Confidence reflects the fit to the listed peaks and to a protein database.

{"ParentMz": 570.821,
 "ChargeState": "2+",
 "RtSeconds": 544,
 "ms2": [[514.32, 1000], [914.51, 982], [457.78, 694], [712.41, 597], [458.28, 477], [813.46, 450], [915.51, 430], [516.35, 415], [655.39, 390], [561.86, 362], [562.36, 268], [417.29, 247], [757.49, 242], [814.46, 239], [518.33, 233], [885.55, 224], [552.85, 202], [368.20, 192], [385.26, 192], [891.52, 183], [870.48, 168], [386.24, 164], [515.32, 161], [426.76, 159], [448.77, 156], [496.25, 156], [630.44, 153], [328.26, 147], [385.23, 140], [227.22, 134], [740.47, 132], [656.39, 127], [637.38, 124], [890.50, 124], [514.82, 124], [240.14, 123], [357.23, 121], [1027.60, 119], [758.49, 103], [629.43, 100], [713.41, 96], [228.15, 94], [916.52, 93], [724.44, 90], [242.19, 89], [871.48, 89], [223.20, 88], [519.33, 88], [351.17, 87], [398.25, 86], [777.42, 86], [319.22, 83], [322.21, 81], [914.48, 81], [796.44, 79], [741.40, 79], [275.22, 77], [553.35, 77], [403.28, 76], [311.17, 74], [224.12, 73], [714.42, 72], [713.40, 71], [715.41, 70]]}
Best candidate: ILTTGHTIER (prob. 0.99)
Elemental formula: C49H85N15O16
Calculated monoisotopic mass: 1139.6299 Da
Matched intensity: 52%
Source protein: Actin-related protein 4 (ARP4, P80428)
Location: 439-448
Species: Saccharomyces cerevisiae
Fragment matches:
y3 417.29
y4 518.33
y5 655.39
y6 712.41
y7 813.46
y8 914.51
y8²⁺ 457.78
y9 1027.60
y9²⁺ 514.32
b2 227.22
b3 328.26
b7 724.44
y5-H2O 637.38
y7-NH3 796.44
b3-NH3 311.17
precursor-H2O²⁺ 561.86
y4+i 519.33
y5+i 656.39
y6+i 713.40
y7+i 814.46
y8+i 915.51

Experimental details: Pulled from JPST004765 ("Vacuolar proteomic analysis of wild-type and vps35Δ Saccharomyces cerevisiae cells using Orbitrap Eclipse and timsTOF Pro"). Taxonomy: Saccharomyces cerevisiae. Experimental condition: strain: BY4741; material: isolated vacuoles; genotype: vps35 deletion; time: stationary phase. Proteins were cut into peptides with trypsin. Low-resolution MS/MS; allow 0.5 m/z on fragment masses.